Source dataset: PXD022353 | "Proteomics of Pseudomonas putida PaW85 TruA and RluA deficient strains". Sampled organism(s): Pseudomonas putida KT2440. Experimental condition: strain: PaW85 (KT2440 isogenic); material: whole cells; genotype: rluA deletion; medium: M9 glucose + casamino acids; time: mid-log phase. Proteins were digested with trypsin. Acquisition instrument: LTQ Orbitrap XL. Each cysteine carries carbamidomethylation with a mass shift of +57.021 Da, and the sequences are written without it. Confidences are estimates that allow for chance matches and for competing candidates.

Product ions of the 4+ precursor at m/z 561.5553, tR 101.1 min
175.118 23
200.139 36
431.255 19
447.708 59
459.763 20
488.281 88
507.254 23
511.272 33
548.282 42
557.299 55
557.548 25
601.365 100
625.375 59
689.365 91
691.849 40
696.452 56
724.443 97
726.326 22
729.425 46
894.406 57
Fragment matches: 175.118 -> y(1) +R | 488.281 -> y(4) +ALE | 601.365 -> y(5) +I | 729.425 -> y(6) +Q | 691.849 -> y(13)^2+ | 507.254 -> y(14)^3+ +H | 625.375 -> b(7) | 724.443 -> b(8) +V | 431.255 -> b(9)^2+ +H | 459.763 -> b(10)^2+ +G | 689.365 -> b(15)^2+ | 548.282 -> b(17)^3+ +HQ | 696.452 -> a(8) | 557.299 -> prec-NH3^4+ | 557.548 -> prec-NH3^4+ 13C
Interpretation: RAGAIVGVHGLSSGDHQIALER
Confidence: good
Molecular formula: C95H159N33O30 | Calculated monoisotopic mass: 2242.1931 Da | Intensity explained: 79% | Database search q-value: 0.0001